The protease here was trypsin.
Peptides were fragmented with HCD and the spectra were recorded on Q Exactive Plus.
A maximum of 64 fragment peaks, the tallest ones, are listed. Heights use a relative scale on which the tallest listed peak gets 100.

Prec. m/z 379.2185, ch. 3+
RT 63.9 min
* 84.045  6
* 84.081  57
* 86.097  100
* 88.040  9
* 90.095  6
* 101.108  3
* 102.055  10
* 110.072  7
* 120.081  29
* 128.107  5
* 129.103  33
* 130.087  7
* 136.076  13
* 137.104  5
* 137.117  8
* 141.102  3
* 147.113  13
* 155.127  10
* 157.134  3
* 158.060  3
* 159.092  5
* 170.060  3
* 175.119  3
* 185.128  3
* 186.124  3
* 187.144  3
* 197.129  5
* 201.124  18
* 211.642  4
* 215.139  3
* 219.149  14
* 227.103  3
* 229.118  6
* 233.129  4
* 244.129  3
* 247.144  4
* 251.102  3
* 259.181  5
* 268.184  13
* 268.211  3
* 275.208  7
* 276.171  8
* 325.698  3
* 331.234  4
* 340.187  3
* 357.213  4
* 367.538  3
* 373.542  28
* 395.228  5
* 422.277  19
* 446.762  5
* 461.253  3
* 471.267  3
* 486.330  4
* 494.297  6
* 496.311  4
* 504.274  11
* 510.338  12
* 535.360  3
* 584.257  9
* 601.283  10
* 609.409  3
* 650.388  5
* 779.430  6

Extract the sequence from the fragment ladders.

The neutral mass is 1134.634 Da for the 3+ precursor at m/z 379.2185.

Start at 19.018 (water plus a proton) and follow the y series from the C-terminus:
y1 147.113: +128.095 = K
y2 275.208: +128.095 = K
y3 422.277: +147.069 = F
y4 535.360: +113.083 = L/I
y5 650.388: +115.028 = D
y6 779.430: +129.042 = E
Spacing between the final y ion and MH+: 356.21 = a gap that this step does not resolve

b series read N-terminus first; origin at a proton (1.007):
b2 244.129: +243.122 = possibly D + K, or R + S
b3 357.213: +113.084 = L/I
b5 601.283: +244.070 = possibly D + E, or M(+15.99) + P

Putting the steps together: <gap 243.122>LEDLFKK. This is not a full sequence. L = Leu or Ile.

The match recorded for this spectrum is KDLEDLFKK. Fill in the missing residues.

The gap of 243.122 is KD, calculated 243.122.
The whole peptide comes to 1134.628 Da, against 1134.634 measured.

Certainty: high, 99%
Peak labels:
ion	m/z
imm(E-H2O)	84.045
imm(K-NH3)	84.081
imm(L/I)	86.097
imm(D)	88.040
a1	101.108
imm(E)	102.055
imm(F)	120.081
y1-H2O	129.103
y1-NH3	130.087
y1	147.113
int DL-CO	201.124
y3²⁺	211.642
b2-NH3	227.103
int DL	229.118
b2	244.129
y4²⁺	268.184
y2	275.208
int FK	276.171
y5²⁺	325.698
b3-NH3	340.187
b3	357.213
precursor-NH3³⁺	373.542
y3	422.277
y7²⁺	446.762
y8²⁺	504.274
y4	535.360
b5-NH3	584.257
b5	601.283
y5	650.388
y6	779.430